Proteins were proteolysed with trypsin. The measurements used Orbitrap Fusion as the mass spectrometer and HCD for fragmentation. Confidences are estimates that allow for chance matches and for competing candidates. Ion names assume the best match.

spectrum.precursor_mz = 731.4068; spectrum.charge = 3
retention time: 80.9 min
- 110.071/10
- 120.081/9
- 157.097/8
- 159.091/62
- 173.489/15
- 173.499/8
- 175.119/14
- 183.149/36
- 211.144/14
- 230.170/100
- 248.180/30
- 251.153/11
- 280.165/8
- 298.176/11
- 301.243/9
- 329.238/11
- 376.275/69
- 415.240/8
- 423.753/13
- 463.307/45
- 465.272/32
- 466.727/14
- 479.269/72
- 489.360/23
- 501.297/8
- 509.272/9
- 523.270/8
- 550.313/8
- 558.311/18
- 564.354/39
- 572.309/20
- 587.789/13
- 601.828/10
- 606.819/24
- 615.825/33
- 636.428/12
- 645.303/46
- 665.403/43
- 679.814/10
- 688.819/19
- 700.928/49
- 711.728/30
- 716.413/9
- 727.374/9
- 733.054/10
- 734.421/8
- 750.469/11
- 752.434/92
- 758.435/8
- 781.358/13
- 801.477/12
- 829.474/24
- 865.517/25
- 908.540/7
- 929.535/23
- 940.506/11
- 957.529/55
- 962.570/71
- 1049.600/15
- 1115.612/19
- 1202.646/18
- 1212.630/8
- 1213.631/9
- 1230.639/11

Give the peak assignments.
376.275: y1 | 463.307: y2 | 564.354: y3 | 665.403: y4 | 752.434: y5 | 865.517: y6 | 962.570: y7 | 1049.600: y8 | 501.297: b2 | 251.153: b2^2 | 758.435: b5 | 829.474: b6 | 415.240: b6^2 | 957.529: b7 | 479.269: b7^2 | 572.309: b8^2 | 1230.639: b9 | 615.825: b9^2 | 734.421: y5-H2O | 940.506: b7-NH3 | 1212.630: b9-H2O | 606.819: b9-H2O^2 | 801.477: a6 | 929.535: a7 | 1202.646: a9 | 183.149: int. PL-CO | 211.144: int. PL | 280.165: int. SPL-H2O | 298.176: int. SPL | 159.091: immonium W | 230.170: tag ion | 1213.631: b9-H2O iso1

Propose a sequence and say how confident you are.
[TMT6plex]-RDVASAQWSPLSTTSK[TMT6plex]
How sure: 0.99

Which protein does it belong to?
Titin (A0A480SN35), residues 12124 to 12139; it is shared, with other genes numbering 19.

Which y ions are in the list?
y1, y2, y3, y4, y5, y6, y7 and y8.

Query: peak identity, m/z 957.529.
It is b7 at m/z 957.529: the first 7 residues (RDVASAQ), charge 1+.

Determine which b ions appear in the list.
b2, b5, b6, b7, b8 and b9.